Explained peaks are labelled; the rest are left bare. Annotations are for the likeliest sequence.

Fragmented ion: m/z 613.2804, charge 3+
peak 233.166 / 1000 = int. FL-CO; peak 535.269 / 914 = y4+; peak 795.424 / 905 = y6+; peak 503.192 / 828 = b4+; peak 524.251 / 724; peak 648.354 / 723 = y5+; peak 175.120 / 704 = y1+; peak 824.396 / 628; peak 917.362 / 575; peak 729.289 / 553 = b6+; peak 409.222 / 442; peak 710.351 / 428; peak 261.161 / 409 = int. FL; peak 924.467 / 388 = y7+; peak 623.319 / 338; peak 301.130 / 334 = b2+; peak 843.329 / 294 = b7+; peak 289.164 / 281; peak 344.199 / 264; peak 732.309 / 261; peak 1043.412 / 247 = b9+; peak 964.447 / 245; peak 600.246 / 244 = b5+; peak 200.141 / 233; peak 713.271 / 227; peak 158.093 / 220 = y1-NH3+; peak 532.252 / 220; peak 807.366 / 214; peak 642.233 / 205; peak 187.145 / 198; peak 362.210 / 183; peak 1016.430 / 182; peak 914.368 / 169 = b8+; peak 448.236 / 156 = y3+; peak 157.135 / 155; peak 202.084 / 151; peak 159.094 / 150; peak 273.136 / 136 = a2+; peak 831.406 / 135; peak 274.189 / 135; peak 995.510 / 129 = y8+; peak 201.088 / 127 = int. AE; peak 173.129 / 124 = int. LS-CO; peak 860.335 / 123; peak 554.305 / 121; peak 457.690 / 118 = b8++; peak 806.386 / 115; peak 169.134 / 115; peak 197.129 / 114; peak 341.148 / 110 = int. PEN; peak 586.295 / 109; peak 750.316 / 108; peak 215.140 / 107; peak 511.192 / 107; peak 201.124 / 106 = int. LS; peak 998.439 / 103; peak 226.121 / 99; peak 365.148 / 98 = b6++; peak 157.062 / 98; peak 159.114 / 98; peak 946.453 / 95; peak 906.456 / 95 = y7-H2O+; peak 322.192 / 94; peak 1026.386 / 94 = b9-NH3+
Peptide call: HYSDPENAEFLSC[+57.0215]IR
ID confidence: 0.99
Mods: carbamidomethylation on C13; Mass error: +5.0 ppm; Backbone bonds with an ion: 11 of 14; Neutral mass: 1836.819 Da; Residues whose order the peaks leave open: H1-Y2, S3-D4, C13-I14

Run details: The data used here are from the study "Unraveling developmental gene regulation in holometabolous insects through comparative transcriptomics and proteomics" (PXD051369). Species: Bombyx mori. Proteolysis was carried out with trypsin. The instrument in this experiment was Orbitrap Exploris 480; ions were fragmented by HCD.